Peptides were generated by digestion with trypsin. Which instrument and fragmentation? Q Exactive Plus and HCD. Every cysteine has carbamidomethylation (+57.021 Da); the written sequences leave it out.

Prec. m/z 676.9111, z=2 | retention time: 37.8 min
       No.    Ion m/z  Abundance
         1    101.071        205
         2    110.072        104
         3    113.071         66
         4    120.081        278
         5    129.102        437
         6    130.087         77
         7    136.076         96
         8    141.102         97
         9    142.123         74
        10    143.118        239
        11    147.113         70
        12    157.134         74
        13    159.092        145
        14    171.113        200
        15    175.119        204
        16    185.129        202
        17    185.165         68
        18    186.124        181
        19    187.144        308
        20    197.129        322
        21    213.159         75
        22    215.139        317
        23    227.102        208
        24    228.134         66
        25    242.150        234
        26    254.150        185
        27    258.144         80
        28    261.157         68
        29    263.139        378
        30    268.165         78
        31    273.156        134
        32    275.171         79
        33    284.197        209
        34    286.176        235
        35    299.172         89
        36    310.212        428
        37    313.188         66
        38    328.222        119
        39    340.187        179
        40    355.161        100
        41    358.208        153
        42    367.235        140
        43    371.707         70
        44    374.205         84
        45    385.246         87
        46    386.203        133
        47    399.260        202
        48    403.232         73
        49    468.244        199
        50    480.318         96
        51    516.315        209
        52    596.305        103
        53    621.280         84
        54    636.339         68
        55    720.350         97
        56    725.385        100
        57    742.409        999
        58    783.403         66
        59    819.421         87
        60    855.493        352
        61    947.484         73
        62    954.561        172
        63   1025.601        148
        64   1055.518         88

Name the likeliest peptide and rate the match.
LTLAVLPELQQK
Assignment confidence: 0.99

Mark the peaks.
[(742.409, "y6"), (129.102, "y1-H2O"), (310.212, "b3-H2O"), (855.493, "y7"), (197.129, "b2-H2O"), (215.139, "b2"), (187.144, "a2"), (143.118, "internal AV-CO"), (286.176, "internal TLA"), (242.150, "internal LQ"), (284.197, "internal LAV"), (516.315, "y4"), (227.102, "internal PE"), (101.071, "immonium Q"), (185.129, "internal LA"), (399.260, "b4"), (171.113, "internal AV"), (468.244, "internal PELQ"), (340.187, "internal LPE"), (954.561, "y8"), (1025.601, "y9"), (386.203, "y3-NH3"), (328.222, "b3"), (596.305, "internal PELQQ"), (725.385, "y6-NH3"), (480.318, "b5-H2O"), (385.246, "internal TLAV"), (258.144, "y2-NH3"), (275.171, "y2"), (268.165, "internal TLA-H2O"), (130.087, "y1-NH3"), (213.159, "internal VL"), (157.134, "internal LA-CO"), (403.232, "y3"), (147.113, "y1"), (371.707, "y6 2+"), (185.165, "internal VL-CO")]

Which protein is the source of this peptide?
DNA mismatch repair protein MutS (mutS, A0A177N5R6, Methylomonas koyamae), residues 379 to 390.

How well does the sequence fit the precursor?
That is an error of +0.1 ppm, since the calculated m/z is 676.9110.